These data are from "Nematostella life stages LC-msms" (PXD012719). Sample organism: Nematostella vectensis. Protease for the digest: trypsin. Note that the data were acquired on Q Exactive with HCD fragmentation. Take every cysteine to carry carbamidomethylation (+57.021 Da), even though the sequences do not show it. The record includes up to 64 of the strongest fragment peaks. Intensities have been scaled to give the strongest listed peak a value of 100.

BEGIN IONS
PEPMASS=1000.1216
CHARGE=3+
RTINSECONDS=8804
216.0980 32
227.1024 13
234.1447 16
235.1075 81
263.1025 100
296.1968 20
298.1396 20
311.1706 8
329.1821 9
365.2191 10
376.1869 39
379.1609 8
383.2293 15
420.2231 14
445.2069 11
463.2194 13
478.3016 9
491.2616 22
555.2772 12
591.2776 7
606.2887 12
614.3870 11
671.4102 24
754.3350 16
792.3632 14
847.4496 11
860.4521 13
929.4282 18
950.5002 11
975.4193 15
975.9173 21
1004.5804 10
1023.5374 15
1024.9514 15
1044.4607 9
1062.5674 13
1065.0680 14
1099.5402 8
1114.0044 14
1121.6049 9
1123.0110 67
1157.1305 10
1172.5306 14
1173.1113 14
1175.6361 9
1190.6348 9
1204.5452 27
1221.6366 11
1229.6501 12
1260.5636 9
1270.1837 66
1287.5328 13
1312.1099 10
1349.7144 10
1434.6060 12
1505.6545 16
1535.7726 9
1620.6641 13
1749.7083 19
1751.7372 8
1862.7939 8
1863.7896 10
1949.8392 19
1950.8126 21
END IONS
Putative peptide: DFISQYPVVSIEDAFDQDHWDAWSK
Certainty: 99%
Lower-ranked matches: -
Mods: none
Elemental formula: C138H188N32O44
Theoretical neutral mass: 2997.3457 Da
Mass error: -0.9 ppm
Explained intensity: 64%
Backbone bonds with an ion: 20 of 24
Protein match: Enolase (NEMVEDRAFT_v1g229475, A7S5Z0)
Measured neutral mass: 2997.343 Da
Order not fixed by the main ion series: D1-F2, P7-V8, D16-Q17, S24-K25
Fragment matches: 263.1025 b2, 235.1075 a2, 1123.0110 y19^2+, 376.1869 b3, 216.0980 internal SQ, 1204.5452 y20^2+, 491.2616 y4, 975.9173 y16^2+ 13C, 296.1968 internal PVV, 1749.7083 y14, 1949.8392 y16, 929.4282 y7, 234.1447 y2, 1505.6545 y12, 754.3350 b6, 1024.9514 y17^2+, 383.2293 internal PVVS, 975.4193 y16^2+, 420.2231 y3, 1114.0044 y19-18^2+, 792.3632 y6, 1287.5328 y10, 1620.6641 y13, 463.2194 b4, 1434.6060 y11, 606.2887 y5, 445.2069 b4-18, 1863.7896 y15 13C, 329.1821 internal ISQ, 1044.4607 y8, 379.1609 internal SQY, 311.1706 internal ISQ-18, 1862.7939 y15, 591.2776 b5